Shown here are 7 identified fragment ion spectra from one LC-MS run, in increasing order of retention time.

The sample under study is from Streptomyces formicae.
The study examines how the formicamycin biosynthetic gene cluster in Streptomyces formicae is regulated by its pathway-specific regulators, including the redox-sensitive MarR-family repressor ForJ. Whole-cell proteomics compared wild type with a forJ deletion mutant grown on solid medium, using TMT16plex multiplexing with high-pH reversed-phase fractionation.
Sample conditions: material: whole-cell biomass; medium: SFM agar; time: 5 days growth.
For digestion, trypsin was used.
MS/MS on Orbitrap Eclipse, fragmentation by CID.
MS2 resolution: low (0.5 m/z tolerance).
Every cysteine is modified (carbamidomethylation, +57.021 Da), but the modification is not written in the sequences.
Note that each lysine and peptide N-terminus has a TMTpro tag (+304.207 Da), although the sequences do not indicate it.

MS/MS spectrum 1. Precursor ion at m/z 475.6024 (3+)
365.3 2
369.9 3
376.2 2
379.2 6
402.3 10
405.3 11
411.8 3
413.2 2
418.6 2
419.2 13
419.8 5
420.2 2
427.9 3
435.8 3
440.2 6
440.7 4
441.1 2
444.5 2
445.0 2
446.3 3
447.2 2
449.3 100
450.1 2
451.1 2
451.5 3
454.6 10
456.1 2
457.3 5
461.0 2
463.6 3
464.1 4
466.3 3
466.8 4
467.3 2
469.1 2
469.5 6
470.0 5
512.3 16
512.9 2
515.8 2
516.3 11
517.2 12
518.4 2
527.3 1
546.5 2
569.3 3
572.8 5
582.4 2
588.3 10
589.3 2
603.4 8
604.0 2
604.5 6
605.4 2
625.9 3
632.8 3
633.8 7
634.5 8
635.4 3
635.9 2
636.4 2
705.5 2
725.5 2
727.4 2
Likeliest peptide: LGAGPHAN[Deamidated]GGLR (high, 98%)
Calculated monoisotopic mass: 1423.7857 Da | Mass error: -0.2 ppm | Explained intensity: 23% | Bond coverage: 4 of 11 | Neutral mass: 1423.785 Da
Assignments:
ion	m/z
y4	402.3
b6++	419.2
b7++	454.6
b8++	512.3
y5	517.2
y6	588.3
y6 13C	589.3
b4	603.4

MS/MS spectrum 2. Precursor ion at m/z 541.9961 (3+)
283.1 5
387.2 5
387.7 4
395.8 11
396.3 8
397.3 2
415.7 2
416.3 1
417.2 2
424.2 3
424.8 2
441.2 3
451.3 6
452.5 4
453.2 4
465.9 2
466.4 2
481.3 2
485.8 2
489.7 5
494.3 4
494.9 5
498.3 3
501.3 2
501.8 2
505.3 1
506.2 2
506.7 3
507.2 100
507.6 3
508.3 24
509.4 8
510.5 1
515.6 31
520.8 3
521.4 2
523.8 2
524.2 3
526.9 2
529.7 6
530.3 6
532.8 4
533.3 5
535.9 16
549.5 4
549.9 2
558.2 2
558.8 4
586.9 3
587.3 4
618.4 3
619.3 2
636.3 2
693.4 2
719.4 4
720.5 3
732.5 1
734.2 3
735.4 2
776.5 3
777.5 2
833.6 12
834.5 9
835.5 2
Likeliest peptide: TVLTGGPGQGK picked at isotope +1 (high, 99%)
Calculated monoisotopic mass: 1621.9649 Da | Explained intensity: 15% | Bond coverage: 5 of 10 | Neutral mass: 1622.966 Da (M+1 peak)
Assignments:
ion	m/z
y5++	395.8
y6++	424.2
y1	451.3
precursor-H2O+++	535.9
y4	693.4
b4	719.4
b5	776.5
b6	833.6

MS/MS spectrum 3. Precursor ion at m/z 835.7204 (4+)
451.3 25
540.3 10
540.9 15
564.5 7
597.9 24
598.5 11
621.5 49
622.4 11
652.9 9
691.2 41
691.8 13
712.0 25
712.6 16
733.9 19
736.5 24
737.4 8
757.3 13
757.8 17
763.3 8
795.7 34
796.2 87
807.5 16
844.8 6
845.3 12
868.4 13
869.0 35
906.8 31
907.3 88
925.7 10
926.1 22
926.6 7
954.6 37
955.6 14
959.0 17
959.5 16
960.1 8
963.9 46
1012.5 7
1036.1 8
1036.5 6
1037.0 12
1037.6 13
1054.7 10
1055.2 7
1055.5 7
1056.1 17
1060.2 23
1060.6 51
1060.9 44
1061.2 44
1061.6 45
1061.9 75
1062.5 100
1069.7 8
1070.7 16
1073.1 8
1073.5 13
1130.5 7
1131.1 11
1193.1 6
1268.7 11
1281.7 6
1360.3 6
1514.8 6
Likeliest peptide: KQVDDLDTKDQADFADGLK picked at isotope +1 (high, 99%)
Calculated monoisotopic mass: 3337.8512 Da | Explained intensity: 42% | Bond coverage: 13 of 18 | Neutral mass: 3338.852 Da (M+1 peak)
Assignments:
ion	m/z
y1	451.3
b4++	540.3
y2	564.5
b5++	597.9
y3	621.5
y3 13C	622.4
b9+++	652.9
b10+++	691.2
b7++	712.0
b11+++	733.9
y4	736.5
b12+++	757.8
b13+++	796.2
y5	807.5
b16+++	906.8
b17+++	926.1
y6	954.6
y6 13C	955.6
y12++	959.0
b18+++	963.9
b10++	1036.1
y7	1069.7
y14++	1073.5
y15++	1131.1
b13++	1193.1
y9	1268.7

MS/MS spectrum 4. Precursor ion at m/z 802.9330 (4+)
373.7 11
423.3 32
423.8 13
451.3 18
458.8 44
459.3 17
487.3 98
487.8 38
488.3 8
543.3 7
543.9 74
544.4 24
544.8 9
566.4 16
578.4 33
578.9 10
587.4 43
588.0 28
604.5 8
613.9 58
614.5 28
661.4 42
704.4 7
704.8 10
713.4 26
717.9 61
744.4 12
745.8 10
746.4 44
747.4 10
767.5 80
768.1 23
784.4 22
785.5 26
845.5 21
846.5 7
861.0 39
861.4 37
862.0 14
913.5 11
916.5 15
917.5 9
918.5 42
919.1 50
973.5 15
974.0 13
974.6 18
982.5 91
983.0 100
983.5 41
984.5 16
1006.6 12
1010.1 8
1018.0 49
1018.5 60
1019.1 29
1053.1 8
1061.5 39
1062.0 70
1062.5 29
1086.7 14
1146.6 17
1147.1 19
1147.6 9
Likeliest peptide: ADIAAVAGLSAQDPQVGELIAEAM[Oxidation]DK picked at isotope +1 (high, 99%)
Calculated monoisotopic mass: 3206.6990 Da | Explained intensity: 30% | Bond coverage: 15 of 25 | Neutral mass: 3207.703 Da (M+1 peak)
Assignments:
ion	m/z
y1	451.3
y2	566.4
b3	604.5
y3	713.4
b13++	744.4
b5	746.4
b5 13C	747.4
y4	784.4
b6	845.5
b6 13C	846.5
y13++	861.0
y5	913.5
b7	916.5
b7 13C	917.5
y14++	918.5
b8	973.5
y15++	982.5
y16++	1018.0
y17++	1062.0
b9	1086.7
y19++	1147.1

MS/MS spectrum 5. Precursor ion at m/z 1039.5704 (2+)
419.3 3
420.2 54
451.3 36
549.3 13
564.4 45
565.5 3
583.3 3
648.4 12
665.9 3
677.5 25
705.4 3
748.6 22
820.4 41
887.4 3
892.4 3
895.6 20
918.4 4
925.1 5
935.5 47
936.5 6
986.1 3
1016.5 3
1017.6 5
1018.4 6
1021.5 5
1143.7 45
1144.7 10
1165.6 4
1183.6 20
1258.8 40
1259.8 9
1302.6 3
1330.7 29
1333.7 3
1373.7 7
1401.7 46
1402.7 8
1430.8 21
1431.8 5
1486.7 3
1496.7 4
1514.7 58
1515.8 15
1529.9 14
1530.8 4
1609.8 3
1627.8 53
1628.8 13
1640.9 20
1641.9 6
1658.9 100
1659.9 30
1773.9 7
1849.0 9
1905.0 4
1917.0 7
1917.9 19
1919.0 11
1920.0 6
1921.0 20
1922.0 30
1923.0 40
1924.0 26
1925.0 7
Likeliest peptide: N[Deamidated]EVGDDTFFAILK (fairly high, 95%)
Calculated monoisotopic mass: 2077.1229 Da | Mass error: +1.6 ppm | Explained intensity: 79% | Bond coverage: 11 of 12 | Neutral mass: 2077.126 Da
Assignments:
ion	m/z
b1	420.2
y1	451.3
b2	549.3
y2	564.4
y2 13C	565.5
b3	648.4
y3	677.5
b4	705.4
y4	748.6
b5	820.4
y5	895.6
b6-NH3	918.4
b6	935.5
b6 13C	936.5
b7-H2O	1018.4
y7	1143.7
y7 13C	1144.7
b8-H2O	1165.6
b8	1183.6
y8	1258.8
y8 13C	1259.8
a9	1302.6
b9	1330.7
b10	1401.7
b10 13C	1402.7
y10	1430.8
y10 13C	1431.8
a11	1486.7
b11-H2O	1496.7
b11	1514.7
b11 13C	1515.8
y11	1529.9
y11 13C	1530.8
b12-H2O	1609.8
b12	1627.8
b12 13C	1628.8
y12-H2O	1640.9
y12	1658.9
y12 13C	1659.9

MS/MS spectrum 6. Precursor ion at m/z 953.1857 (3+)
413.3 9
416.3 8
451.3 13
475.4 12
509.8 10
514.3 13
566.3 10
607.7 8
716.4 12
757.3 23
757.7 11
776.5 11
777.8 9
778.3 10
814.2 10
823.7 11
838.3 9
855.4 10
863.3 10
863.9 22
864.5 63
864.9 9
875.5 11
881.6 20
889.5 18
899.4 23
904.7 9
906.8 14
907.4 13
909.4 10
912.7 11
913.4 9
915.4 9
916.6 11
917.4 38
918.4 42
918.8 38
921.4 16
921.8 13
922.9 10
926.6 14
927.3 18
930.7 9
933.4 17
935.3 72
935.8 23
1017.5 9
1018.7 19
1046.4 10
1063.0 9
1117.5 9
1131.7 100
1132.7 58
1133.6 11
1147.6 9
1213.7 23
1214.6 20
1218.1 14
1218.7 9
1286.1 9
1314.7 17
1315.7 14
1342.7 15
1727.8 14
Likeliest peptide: AVPFGLEIPWETPVTSIDGQQLR (high, 99%)
Calculated monoisotopic mass: 2856.5346 Da | Mass error: +0.2 ppm | Explained intensity: 35% | Bond coverage: 11 of 22 | Neutral mass: 2856.535 Da | Specificity: one end was not made by the enzyme
Assignments:
ion	m/z
y3	416.3
b2	475.4
y11++	607.7
y6	716.4
b5	776.5
b12-H2O++	814.2
y15++	863.9
b6	889.5
y8-NH3	899.4
y8	916.6
y9	1017.5
b7	1018.7
b8	1131.7
b8 13C	1132.7
y11	1213.7
y11 13C	1214.6
y12	1314.7
y12 13C	1315.7

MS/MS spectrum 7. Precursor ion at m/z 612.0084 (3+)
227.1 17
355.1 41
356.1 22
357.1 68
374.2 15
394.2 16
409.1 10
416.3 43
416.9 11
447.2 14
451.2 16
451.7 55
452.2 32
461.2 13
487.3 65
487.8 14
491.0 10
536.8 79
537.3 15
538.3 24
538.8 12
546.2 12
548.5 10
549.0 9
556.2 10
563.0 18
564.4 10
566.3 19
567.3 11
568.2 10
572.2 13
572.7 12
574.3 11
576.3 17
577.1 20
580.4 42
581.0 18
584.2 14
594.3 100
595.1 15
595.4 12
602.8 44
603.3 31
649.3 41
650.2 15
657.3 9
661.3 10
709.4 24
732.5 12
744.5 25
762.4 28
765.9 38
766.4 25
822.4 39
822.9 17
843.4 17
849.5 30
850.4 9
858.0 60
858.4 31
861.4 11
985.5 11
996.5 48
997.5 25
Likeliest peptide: GIDAAVAAVSEELLAT (fairly high, 90%)
Calculated monoisotopic mass: 1833.0056 Da | Mass error: -1.2 ppm | Explained intensity: 28% | Bond coverage: 10 of 15 | Neutral mass: 1833.003 Da | Specificity: one end was not made by the enzyme
Assignments:
ion	m/z
a2	447.2
b8++	487.3
b9++	536.8
y5	546.2
b10++	580.4
b4	661.3
b12++	709.4
b5	732.5
y7	762.4
b13++	765.9
b14++	822.4
b15++	858.0
y8	861.4